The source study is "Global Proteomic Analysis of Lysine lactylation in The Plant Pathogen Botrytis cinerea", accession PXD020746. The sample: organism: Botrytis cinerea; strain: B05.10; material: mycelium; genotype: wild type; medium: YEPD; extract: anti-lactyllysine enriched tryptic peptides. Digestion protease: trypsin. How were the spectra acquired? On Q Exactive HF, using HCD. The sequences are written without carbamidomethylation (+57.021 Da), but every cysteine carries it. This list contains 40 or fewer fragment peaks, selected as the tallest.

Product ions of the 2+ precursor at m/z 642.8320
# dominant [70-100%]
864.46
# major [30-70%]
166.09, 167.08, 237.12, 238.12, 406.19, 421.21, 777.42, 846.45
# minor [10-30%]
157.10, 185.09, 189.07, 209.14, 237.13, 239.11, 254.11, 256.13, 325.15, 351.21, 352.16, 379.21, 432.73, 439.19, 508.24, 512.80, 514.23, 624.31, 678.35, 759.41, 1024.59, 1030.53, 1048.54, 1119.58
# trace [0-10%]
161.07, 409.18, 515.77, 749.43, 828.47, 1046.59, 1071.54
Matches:
- GIAHPTTVSPSAF 99%
Modified residues: none
Formula: C58H89N15O18
Explained intensity: 69%
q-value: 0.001
Measured neutral mass: 1283.649 Da
Cleavage: one end was not made by the enzyme
Annotated peaks: y1 (166.09); y2 (237.12); y4 (421.21); y5 (508.24); b4 (379.21); b7 (678.35); b8 (777.42); b9 (864.46); b9++ (432.73); b11 (1048.54); b12 (1119.58); b8-H2O (759.41); b9-H2O (846.45); b11-H2O (1030.53); b11-H2O++ (515.77); a4 (351.21); a8 (749.43); int. SP-CO (157.10); int. SP-H2O (167.08); int. SP (185.09); int. PSA-H2O (238.12); int. PSA (256.13)